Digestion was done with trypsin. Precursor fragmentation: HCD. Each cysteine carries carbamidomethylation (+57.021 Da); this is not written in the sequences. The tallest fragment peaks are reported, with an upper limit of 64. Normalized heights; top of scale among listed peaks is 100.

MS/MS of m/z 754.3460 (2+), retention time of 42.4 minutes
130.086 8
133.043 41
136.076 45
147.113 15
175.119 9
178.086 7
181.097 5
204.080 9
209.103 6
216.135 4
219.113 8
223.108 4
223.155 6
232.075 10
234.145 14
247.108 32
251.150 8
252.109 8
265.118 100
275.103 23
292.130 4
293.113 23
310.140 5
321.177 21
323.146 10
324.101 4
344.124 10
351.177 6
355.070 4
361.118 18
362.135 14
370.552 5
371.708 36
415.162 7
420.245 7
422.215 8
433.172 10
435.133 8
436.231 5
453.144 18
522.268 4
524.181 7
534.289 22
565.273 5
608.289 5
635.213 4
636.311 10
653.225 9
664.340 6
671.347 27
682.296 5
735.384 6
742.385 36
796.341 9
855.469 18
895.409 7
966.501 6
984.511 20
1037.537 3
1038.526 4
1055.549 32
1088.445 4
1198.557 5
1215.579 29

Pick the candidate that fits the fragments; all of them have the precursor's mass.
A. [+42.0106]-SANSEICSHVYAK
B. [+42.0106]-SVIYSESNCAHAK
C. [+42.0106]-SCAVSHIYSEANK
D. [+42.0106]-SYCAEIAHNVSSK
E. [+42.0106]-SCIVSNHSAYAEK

Final answer: D, [+42.0106]-SYCAEIAHNVSSK. b and y ions that find a matching peak: 1 for A, 1 for B, 2 for C, 17 for D and 1 for E.

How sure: near certain, 99%
Labelled peaks: 130.09 [y(1)-NH3], 133.04 [imm(C(cam))], 136.08 [imm(Y)], 147.11 [y(1)], 204.08 [internal-CA-CO], 209.10 [internal-AH], 216.14 [y(2)-H2O], 232.08 [internal-CA], 234.15 [y(2)], 252.11 [internal-HN], 265.12 [a(2)], 275.10 [b(2)-H2O], 293.11 [b(2)], 321.18 [y(3)], 323.15 [internal-AHN], 324.10 [internal-YC], 351.18 [internal-HNV], 361.12 [internal-CAE], 420.25 [y(4)], 422.22 [internal-AHNV], 435.13 [b(3)-H2O], 436.23 [internal-IAHN], 453.14 [b(3)], 524.18 [b(4)], 534.29 [y(5)], 608.29 [y(11)(2+)], 635.21 [b(5)-H2O], 653.23 [b(5)], 671.35 [y(6)], 742.39 [y(7)], 855.47 [y(8)], 966.50 [y(9)-H2O], 984.51 [y(9)], 1037.54 [y(10)-H2O], 1038.53 [y(10)-NH3], 1055.55 [y(10)], 1088.45 [b(9)], 1198.56 [y(11)-NH3], 1215.58 [y(11)]